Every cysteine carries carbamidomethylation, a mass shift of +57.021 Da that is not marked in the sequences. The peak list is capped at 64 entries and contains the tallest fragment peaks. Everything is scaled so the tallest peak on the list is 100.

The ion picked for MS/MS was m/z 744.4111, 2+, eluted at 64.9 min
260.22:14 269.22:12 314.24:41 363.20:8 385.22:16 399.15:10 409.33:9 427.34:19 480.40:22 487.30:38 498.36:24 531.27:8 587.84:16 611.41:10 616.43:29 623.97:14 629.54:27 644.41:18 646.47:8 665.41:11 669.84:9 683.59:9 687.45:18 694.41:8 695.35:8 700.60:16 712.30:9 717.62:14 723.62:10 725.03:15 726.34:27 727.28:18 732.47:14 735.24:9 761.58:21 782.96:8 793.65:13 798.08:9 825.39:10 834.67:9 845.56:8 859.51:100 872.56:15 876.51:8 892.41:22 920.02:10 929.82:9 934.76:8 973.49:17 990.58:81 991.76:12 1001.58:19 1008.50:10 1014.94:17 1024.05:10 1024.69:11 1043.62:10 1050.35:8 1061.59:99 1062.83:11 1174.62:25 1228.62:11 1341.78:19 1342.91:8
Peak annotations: 260.22 -> y2 +LK, 487.30 -> y4 +NL, 616.43 -> y5 +E, 687.45 -> y6 +A, 859.51 -> y8 +DG, 990.58 -> y9 +M, 1061.59 -> y10 +A, 1174.62 -> y11 +I, 587.84 -> y11++, 644.41 -> y12++ +L, 314.24 -> b3 +SLL, 427.34 -> b4 +I, 498.36 -> b5 +A, 629.54 -> b6 +M, 872.56 -> b9 +DGA, 1001.58 -> b10 +E, 1228.62 -> b12 +NL, 1341.78 -> b13 +L, 1043.62 -> y10-H2O, 409.33 -> b4-H2O, 480.40 -> b5-H2O, 611.41 -> b6-H2O, 991.76 -> y9 13C, 1342.91 -> b13 13C
Match: SLLIAMDGAENLLK (high)
Modifications: none
Elemental formula: C65H114N16O21S
Explained intensity: 59%
Bond coverage: 10 of 13
Protein's organism: Trypanosoma brucei
Precursor neutral mass: 1486.808 Da
Residues the ladder does not order: S1-L2, D7-G8, N11-L12

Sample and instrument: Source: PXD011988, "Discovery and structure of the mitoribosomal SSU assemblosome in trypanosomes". The sample material stems from Trypanosoma brucei brucei TREU927. Recorded for this sample: strain: TREU927; material: affinity-purified mitoribosomal small subunit assembly intermediate. The digesting enzyme was trypsin. MS used: LTQ Orbitrap Elite. Fragment masses are of low resolution, good to about 0.5 m/z.